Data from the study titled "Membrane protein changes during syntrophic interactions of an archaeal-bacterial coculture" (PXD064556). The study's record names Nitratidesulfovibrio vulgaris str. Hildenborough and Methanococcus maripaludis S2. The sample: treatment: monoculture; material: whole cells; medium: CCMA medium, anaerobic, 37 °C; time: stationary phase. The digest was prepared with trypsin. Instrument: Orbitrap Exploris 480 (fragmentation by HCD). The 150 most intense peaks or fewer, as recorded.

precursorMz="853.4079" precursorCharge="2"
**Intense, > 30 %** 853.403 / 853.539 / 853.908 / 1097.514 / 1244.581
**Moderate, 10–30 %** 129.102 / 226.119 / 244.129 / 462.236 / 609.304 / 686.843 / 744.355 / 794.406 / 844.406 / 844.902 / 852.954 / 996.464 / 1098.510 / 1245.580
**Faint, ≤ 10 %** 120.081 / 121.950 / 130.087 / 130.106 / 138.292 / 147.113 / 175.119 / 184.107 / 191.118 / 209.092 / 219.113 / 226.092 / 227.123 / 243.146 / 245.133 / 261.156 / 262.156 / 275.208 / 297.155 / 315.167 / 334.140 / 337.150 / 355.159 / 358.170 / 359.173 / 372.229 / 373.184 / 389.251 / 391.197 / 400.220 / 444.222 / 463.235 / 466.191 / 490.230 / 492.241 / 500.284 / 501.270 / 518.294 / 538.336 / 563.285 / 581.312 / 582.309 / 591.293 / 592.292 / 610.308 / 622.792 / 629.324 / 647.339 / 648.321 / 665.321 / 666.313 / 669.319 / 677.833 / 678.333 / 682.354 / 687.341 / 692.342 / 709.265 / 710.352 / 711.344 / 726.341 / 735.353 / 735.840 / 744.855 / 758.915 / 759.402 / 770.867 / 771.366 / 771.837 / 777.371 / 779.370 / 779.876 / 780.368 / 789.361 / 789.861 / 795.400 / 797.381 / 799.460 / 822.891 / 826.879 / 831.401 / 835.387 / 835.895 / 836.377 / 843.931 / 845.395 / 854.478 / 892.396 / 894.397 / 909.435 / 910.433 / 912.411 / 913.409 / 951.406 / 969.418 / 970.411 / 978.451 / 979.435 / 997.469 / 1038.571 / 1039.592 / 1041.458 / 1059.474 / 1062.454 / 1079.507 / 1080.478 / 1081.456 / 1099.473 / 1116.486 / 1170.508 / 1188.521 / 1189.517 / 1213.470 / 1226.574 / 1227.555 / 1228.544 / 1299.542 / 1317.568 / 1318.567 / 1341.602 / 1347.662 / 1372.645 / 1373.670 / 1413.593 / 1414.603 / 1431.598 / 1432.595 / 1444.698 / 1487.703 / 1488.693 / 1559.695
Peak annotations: imm. F = 120.081, y1-H2O = 129.102, y1-NH3 = 130.087, y1-H2O 13C = 130.106, y1 = 147.113, a2 = 191.118, b2 = 219.113, int(NK) = 243.146, int(DK) = 244.129, int(DK) 13C = 245.133, y2 = 275.208, int(ADK) = 315.167, b3 = 334.140, y3-NH3 = 372.229, y3 = 389.251, int(DKF) = 391.197, b4-H2O = 444.222, b4 = 462.236, b4 13C = 463.235, y4-H2O = 500.284, y4-NH3 = 501.270, y4 = 518.294, a5 = 581.312, b5-H2O = 591.293, b5-H2O 13C = 592.292, b5 = 609.304, b5 13C = 610.308, y10++ = 622.792, y5-H2O = 629.324, y5 = 647.339, y11-H2O++ = 677.833, y11-NH3++ = 678.333, a6 = 682.354, y11++ = 686.843, y11++ 13C = 687.341, b6-H2O = 692.342, b6 = 710.352, y12-H2O++ = 735.353, y12-NH3++ = 735.840, y12++ = 744.355, y12++ 13C = 744.855, y13-H2O++ = 770.867, y13-NH3++ = 771.366, b13-NH3++ = 771.837, b7-H2O = 779.370, y13++ = 779.876, y6 = 794.406, b7 = 797.381, precursor-H2O++ = 844.406, precursor-H2O++ 13C = 844.902, precursor++ = 853.403, precursor++ 13C = 853.908, b8-H2O = 894.397, y7 = 909.435, y7 13C = 910.433, b8 = 912.411, b8 13C = 913.409, y8-H2O = 978.451, y8-NH3 = 979.435, y8 = 996.464, y8 13C = 997.469, b9 = 1059.474, y9-H2O = 1079.507, y9-NH3 = 1080.478, y9 = 1097.514, y9 13C = 1098.510, b10-H2O = 1170.508, b10 = 1188.521, b10 13C = 1189.517, y10-H2O = 1226.574, y10-NH3 = 1227.555, y10 = 1244.581, y10 13C = 1245.580, b11 = 1317.568, b11 13C = 1318.567, b12-H2O = 1413.593, b12-H2O 13C = 1414.603, b12 = 1431.598, b12 13C = 1432.595, y12 = 1487.703, b13 = 1559.695
Potential peptides:
#1 FADKFTSDFEENKK: confident
Mods: none
Molecular formula: C77H112N18O26
Monoisotopic mass: 1704.7995 Da
Precursor error: +1.0 ppm
Intensity explained: 79%
Bonds covered: 13 of 13
Source protein: Small ribosomal subunit protein eS17 (rps17e, Q6LZP7)
Residues: 20-33
Protein's organism: Methanococcus maripaludis
Observed mass: 1704.801 Da
Order not fixed by the main ion series: none